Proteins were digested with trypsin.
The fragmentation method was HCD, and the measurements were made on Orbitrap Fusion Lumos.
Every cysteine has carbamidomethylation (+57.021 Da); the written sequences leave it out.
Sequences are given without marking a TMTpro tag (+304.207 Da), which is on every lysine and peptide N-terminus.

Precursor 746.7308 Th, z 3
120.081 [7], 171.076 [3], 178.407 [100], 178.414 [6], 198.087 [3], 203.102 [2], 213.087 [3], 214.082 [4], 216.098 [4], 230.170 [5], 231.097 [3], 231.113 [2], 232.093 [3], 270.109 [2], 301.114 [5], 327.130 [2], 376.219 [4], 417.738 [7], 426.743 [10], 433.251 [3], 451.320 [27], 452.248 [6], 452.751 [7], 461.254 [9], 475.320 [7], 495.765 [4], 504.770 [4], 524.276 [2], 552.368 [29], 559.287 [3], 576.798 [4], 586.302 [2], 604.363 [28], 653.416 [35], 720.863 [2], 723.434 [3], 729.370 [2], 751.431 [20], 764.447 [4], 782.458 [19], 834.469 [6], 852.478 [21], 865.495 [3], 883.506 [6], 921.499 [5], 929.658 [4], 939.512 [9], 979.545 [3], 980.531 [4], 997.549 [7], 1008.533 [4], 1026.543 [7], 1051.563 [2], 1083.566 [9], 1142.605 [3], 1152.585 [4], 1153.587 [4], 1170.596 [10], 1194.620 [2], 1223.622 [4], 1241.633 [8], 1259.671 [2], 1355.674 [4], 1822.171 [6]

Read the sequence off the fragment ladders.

Neutral precursor mass: 2237.171 Da, from m/z 746.7308 at charge 3+.

y series, C-terminal residue first, counted from water plus a proton (19.018):
y1 451.320: +432.302 = K(+304.21)
y2 552.368: +101.048 = T
y3 653.416: +101.048 = T
y4 782.458: +129.042 = E
y5 883.506: +101.048 = T
y6 997.549: +114.043 = N
From the last y ion to the whole peptide (MH+): 1240.63 = an unresolved gap

b series | from N-terminus | start H+ (1.007):
b2 475.320: +474.313 = a gap that may be A + V, or G + L/I, after taking off the terminal +304.21 (this step gives no order)
b3 604.363: +129.043 = E
b4 751.431: +147.068 = F
b5 852.478: +101.047 = T
b6 939.512: +87.034 = S
b7 1026.543: +87.031 = S
b8 1083.566: +57.023 = G
b9 1170.596: +87.030 = S
b10 1241.633: +71.037 = A
b11 1355.674: +114.041 = N

The steps fix (474.313 Da)EFTSSGSANTETTK, where a mass stands for residues that they leave open.

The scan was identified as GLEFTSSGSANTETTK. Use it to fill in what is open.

The gap of 474.313 is [TMTpro]-GL, calculated 474.313.
Whole peptide: calculated 2237.167 Da, measured 2237.171.

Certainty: confident
Assignments: y_1 = 451.320; y_2 = 552.368; y_3 = 653.416; y_4 = 782.458; y_5 = 883.506; y_6 = 997.549; b_2 = 475.320; b_3 = 604.363; b_4 = 751.431; b_5 = 852.478; b_6 = 939.512; b_7 = 1026.543; b_8 = 1083.566; b_9 = 1170.596; b_10 = 1241.633; b_11 = 1355.674; y_4-H2O = 764.447; y_5-H2O = 865.495; y_5-H2O^2 = 433.251; y_6-H2O = 979.545; y_6-NH3 = 980.531; y_7-NH3 = 1051.563; y_9-H2O = 1194.620; b_5-H2O = 834.469; b_6-H2O = 921.499; b_7-H2O = 1008.533; b_9-H2O = 1152.585; b_10-H2O = 1223.622; a_4 = 723.434; a_9 = 1142.605; int(NT-H2O) = 198.087; int(TT) = 203.102; int(TE-H2O) = 213.087; int(SSG-H2O) = 214.082; int(NT) = 216.098; int(TE) = 231.097; int(SSG) = 232.093; Imm-F = 120.081; b_9-H2O M+1 = 1153.587